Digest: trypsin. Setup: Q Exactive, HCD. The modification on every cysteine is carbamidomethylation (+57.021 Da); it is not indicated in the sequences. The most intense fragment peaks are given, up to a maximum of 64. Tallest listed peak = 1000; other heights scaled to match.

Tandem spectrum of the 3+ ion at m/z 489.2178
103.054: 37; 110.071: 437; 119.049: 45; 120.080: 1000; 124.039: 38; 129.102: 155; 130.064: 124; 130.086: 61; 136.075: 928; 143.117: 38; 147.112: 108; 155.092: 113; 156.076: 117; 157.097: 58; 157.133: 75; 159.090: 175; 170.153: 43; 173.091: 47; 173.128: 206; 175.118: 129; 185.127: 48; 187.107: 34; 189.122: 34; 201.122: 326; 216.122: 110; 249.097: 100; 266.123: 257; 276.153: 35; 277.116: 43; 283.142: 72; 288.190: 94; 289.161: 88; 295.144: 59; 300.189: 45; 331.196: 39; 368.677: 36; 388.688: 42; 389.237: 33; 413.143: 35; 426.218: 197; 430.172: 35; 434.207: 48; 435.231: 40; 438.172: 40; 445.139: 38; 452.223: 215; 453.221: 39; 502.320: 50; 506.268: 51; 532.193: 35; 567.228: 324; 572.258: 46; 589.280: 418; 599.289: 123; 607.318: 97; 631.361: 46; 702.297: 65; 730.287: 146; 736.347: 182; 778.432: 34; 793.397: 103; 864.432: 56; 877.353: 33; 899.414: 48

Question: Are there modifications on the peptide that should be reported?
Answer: No modifications to list.

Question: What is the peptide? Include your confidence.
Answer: HQWDYFYNRH, probability 0.99

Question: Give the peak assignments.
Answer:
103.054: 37 unknown; 110.071: 437 imm H; 119.049: 45 unknown; 120.080: 1000 imm F; 124.039: 38 unknown; 129.102: 155 unknown; 130.064: 124 unknown; 130.086: 61 unknown; 136.075: 928 imm Y; 143.117: 38 unknown; 147.112: 108 unknown; 155.092: 113 unknown; 156.076: 117 y1; 157.097: 58 unknown; 157.133: 75 unknown; 159.090: 175 imm W; 170.153: 43 unknown; 173.091: 47 unknown; 173.128: 206 unknown; 175.118: 129 unknown; 185.127: 48 unknown; 187.107: 34 unknown; 189.122: 34 unknown; 201.122: 326 unknown; 216.122: 110 unknown; 249.097: 100 b2-NH3; 266.123: 257 b2; 276.153: 35 unknown; 277.116: 43 unknown; 283.142: 72 unknown; 288.190: 94 unknown; 289.161: 88 unknown; 295.144: 59 y4++; 300.189: 45 unknown; 331.196: 39 unknown; 368.677: 36 y5++; 388.688: 42 unknown; 389.237: 33 unknown; 413.143: 35 unknown; 426.218: 197 y3; 430.172: 35 int QWD; 434.207: 48 unknown; 435.231: 40 unknown; 438.172: 40 unknown; 445.139: 38 unknown; 452.223: 215 unknown; 453.221: 39 unknown; 502.320: 50 unknown; 506.268: 51 unknown; 532.193: 35 unknown; 567.228: 324 b4; 572.258: 46 y4-NH3; 589.280: 418 y4; 599.289: 123 unknown; 607.318: 97 unknown; 631.361: 46 unknown; 702.297: 65 a5; 730.287: 146 b5; 736.347: 182 y5; 778.432: 34 unknown; 793.397: 103 unknown; 864.432: 56 unknown; 877.353: 33 b6; 899.414: 48 y6

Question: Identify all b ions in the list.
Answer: b2, b4, b5 and b6.

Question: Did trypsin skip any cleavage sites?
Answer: 1: after R9.

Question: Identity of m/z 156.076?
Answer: m/z 156.076 is labelled y1, which refers to the last residue (H), charge 1+.

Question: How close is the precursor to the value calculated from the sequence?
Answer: Theory gives m/z 489.2181; the error is then -0.5 ppm.